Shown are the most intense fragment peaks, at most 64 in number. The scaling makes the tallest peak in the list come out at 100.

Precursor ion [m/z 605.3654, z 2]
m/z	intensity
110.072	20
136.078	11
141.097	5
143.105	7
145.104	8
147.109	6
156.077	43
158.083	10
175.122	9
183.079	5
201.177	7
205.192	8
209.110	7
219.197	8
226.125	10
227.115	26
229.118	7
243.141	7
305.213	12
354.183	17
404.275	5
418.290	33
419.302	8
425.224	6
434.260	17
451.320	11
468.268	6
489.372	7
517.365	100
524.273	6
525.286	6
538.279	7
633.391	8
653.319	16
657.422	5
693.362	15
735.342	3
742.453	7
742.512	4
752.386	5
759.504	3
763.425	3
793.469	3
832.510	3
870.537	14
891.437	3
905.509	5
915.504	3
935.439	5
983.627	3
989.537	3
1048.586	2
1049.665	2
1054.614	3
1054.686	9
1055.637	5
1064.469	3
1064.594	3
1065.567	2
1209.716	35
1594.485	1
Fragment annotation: [(517.37, "b2"), (156.08, "y1"), (418.29, "b1"), (227.12, "y2"), (110.07, "immonium H"), (693.36, "y6"), (870.54, "b5"), (305.21, "intact tag"), (489.37, "a2"), (983.63, "b6")]
Call: (itraq8)-LVPQQLAH
Chance of being right: 98%
Molecular formula: C48[13C]7H92N15[15N]O14
Protein's organism: Homo sapiens
Precursor neutral mass: 1208.716 Da

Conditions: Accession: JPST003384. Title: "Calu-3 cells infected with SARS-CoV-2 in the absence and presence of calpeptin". The sample comes from Homo sapiens. Experimental condition: strain: Calu-3; material: cells. The proteins underwent trypsin digestion. The instrument used was TripleTOF 5600.